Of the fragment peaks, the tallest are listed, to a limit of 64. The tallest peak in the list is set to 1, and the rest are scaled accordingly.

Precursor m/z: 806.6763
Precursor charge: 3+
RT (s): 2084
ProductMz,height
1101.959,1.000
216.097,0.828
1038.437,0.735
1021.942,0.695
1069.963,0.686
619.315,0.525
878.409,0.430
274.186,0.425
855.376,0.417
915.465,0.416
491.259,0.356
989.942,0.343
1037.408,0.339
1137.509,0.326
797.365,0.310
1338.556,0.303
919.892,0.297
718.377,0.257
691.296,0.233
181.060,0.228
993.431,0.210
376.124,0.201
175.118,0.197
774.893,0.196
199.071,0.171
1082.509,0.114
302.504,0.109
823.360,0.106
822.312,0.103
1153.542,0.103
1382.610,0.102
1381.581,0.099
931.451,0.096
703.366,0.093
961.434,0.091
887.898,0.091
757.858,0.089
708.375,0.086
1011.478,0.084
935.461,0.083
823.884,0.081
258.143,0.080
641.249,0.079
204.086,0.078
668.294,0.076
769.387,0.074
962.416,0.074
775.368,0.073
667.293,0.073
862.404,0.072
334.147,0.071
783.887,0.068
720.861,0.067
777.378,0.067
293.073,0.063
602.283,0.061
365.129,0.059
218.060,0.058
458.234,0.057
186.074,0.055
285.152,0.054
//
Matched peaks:
m/z 175.118: y(1)
m/z 199.071: b(2)-NH3
m/z 216.097: b(2)
m/z 218.060: internal-C[+57.0215]G
m/z 285.152: internal-VQG
m/z 365.129: internal-C[+57.0215]GF
m/z 376.124: b(3)
m/z 491.259: y(5)
m/z 602.283: y(6)-NH3
m/z 619.315: y(6)
m/z 641.249: b(11)^2
m/z 691.296: y(12)^2
m/z 718.377: y(7)
m/z 855.376: y(15)^2
m/z 878.409: y(8)
m/z 887.898: y(16)-CH4SO^2
m/z 919.892: y(16)^2
m/z 961.434: y(17)-CH4SO^2
m/z 989.942: y(18)-CH4SO^2
m/z 993.431: y(17)^2
m/z 1021.942: y(18)^2
m/z 1037.408: b(9)
m/z 1038.437: y(9)
m/z 1069.963: y(19)-CH4SO^2
m/z 1101.959: y(19)^2
m/z 1137.509: y(10)
m/z 1381.581: y(12)
Top candidate: SQC[+57.0215]GFEGRDPM[+15.9949]VC[+57.0215]C[+57.0215]VQGSATR
Conf.: 99%
Modifications: carbamidomethylation on C3, oxidation on M11, carbamidomethylation on C13 and carbamidomethylation on C14 | Chemical formula: C94H152N32O35S4 | Mass error: +3.7 ppm | Protein match: CLIP domain-containing serine protease (100114471, A0A7M6UD36) | Protein positions: 67-87 | Precursor neutral mass: 2417.007 Da

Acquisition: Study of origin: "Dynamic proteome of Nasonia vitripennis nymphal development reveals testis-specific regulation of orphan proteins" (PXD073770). Species: Nasonia vitripennis. Proteolysis was carried out with trypsin. What were the spectra measured on? Q Exactive HF.